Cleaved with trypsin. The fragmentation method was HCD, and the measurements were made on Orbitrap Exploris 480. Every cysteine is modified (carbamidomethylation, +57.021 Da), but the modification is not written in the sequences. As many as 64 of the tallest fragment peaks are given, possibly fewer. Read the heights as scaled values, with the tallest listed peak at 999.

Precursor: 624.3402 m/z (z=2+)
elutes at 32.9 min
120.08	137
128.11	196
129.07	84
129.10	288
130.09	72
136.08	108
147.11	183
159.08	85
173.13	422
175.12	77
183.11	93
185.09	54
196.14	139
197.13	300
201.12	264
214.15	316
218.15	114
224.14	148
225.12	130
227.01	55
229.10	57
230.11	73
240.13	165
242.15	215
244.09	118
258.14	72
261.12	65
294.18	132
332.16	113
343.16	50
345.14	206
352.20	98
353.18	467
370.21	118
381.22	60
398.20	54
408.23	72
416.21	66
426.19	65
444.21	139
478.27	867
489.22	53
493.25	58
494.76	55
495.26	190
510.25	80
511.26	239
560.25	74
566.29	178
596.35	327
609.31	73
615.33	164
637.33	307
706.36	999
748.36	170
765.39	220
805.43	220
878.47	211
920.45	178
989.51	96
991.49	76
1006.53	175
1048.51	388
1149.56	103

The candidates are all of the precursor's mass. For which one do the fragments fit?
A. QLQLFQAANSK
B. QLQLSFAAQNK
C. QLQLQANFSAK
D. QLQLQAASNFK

Answer: D
Matched b and y ions by option: 6 for A, 6 for B, 9 for C and 11 for D.

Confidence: firm
What each peak is: {"immonium F": 120.08, "y1-H2O+": 129.10, "y1-NH3+": 130.09, "y1+": 147.11, "a2+": 214.15, "b2-H2O+": 224.14, "b2-NH3+": 225.12, "internal AAS": 230.11, "b2+": 242.15, "y2+": 294.18, "b3-H2O+": 352.20, "b3-NH3+": 353.18, "b3+": 370.21, "y3+": 408.23, "y9-H2O++": 494.76, "y4+": 495.26, "y5+": 566.29, "precursor-H2O++": 615.33, "y6+": 637.33, "y7-NH3+": 748.36, "y7+": 765.39, "y8+": 878.47, "y9-NH3+": 989.51, "y9+": 1006.53}